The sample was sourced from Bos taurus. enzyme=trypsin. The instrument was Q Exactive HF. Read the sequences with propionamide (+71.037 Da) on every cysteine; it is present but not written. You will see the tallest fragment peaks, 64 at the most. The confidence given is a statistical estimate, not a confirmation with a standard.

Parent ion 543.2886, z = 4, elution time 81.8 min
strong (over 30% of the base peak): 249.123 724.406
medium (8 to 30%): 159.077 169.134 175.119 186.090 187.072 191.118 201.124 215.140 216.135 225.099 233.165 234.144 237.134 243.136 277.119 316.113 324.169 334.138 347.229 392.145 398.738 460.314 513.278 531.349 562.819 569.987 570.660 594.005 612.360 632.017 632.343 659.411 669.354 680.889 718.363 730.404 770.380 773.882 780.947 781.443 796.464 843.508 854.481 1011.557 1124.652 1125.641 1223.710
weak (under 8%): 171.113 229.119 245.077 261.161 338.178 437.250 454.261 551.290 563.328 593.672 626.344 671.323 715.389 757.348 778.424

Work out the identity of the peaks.
- 159.077: internal-N[+0.9840]A-CO
- 187.072: internal-N[+0.9840]A
- 201.124: internal-LS
- 216.135: y2-H2O
- 225.099: internal-SH
- 233.165: internal-FL-CO
- 234.144: y2
- 237.134: internal-HV
- 245.077: internal-EN[+0.9840]
- 249.123: a2
- 261.161: internal-FL
- 277.119: b2
- 316.113: internal-EN[+0.9840]A
- 324.169: internal-SHV
- 334.138: internal-N[+0.9840]AF
- 347.229: y3
- 392.145: b3
- 398.738: y7(2+)
- 437.250: internal-LSHV
- 454.261: y12(3+)
- 460.314: y4
- 531.349: y5
- 562.819: y10(2+)
- 569.987: y15(3+)
- 593.672: y16(3+)
- 594.005: y16(3+) isotope
- 612.360: y11(2+)
- 632.017: y17(3+)
- 659.411: y6
- 680.889: y12(2+)
- 724.406: y13(2+)
- 780.947: y14(2+)
- 781.443: y14(2+) isotope
- 796.464: y7
- 854.481: y15(2+)
- 1011.557: y9
- 1124.652: y10
- 1223.710: y11

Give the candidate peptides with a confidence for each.
FEN[+0.9840]AFLSHVISQHQALLSK
Confidence in the match: 95%
Lower-ranked matches: none